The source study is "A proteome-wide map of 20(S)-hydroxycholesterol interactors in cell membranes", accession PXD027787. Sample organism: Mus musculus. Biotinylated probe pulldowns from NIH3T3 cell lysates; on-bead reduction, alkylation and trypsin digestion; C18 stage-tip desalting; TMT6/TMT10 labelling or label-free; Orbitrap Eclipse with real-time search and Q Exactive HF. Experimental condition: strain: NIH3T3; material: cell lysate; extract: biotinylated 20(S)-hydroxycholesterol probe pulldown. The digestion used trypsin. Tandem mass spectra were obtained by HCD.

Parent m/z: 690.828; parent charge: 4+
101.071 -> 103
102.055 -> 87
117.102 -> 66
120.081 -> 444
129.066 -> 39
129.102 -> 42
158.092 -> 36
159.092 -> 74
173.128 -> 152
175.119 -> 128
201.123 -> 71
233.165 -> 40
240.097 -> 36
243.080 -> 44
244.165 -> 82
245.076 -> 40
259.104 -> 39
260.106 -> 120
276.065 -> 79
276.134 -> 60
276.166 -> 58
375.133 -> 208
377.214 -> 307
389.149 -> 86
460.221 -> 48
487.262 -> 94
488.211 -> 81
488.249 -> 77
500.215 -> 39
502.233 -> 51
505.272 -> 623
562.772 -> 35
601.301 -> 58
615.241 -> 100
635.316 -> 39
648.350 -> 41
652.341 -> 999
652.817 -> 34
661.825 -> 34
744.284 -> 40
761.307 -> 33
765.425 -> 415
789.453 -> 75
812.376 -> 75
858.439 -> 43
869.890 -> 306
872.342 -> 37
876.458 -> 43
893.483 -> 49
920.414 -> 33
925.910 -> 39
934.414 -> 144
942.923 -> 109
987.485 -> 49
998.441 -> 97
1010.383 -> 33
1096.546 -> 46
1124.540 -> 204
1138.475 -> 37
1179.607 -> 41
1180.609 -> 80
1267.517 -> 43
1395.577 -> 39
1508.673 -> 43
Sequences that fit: {"VC[Carbamidomethyl]DLLKEEHPTWDDEQLFQTTR": "99%"}
Modified residues: carbamidomethylation on C2
Calculated monoisotopic mass: 2759.2861 Da
Share of listed intensity explained: 81%
Bond coverage: 16 of 21
Protein match: Prostaglandin G/H synthase 1 (Ptgs1, P22437)
Neutral mass: 2759.283 Da
Order taken from the database: V1-C2, K6-E7, P10-T11, W12-D13
Labelled peaks: 101.071 -> imm. Q, 102.055 -> imm. E, 120.081 -> imm. F, 158.092 -> y(1)-NH3, 159.092 -> imm. W, 175.119 -> y(1), 245.076 -> internal DE, 260.106 -> b(2), 276.065 -> internal C[Carbamidomethyl]D, 276.134 -> internal FQ, 276.166 -> y(2), 375.133 -> b(3), 377.214 -> y(3), 389.149 -> internal C[Carbamidomethyl]DL, 487.262 -> y(4)-H2O, 488.249 -> y(4)-NH3, 500.215 -> internal PTWD, 502.233 -> internal C[Carbamidomethyl]DLL, 505.272 -> y(4), 562.772 -> b(9)++, 601.301 -> b(5), 615.241 -> internal PTWDD, 635.316 -> y(5)-NH3, 652.341 -> y(5), 652.817 -> b(11)-H2O++, 661.825 -> b(11)++, 744.284 -> internal PTWDDE, 765.425 -> y(6), 812.376 -> b(13)++, 858.439 -> b(7), 869.890 -> b(14)++, 876.458 -> y(7)-NH3, 893.483 -> y(7), 934.414 -> b(15)++, 942.923 -> y(15)-H2O++, 987.485 -> b(8), 998.441 -> b(16)++, 1096.546 -> a(9), 1124.540 -> b(9)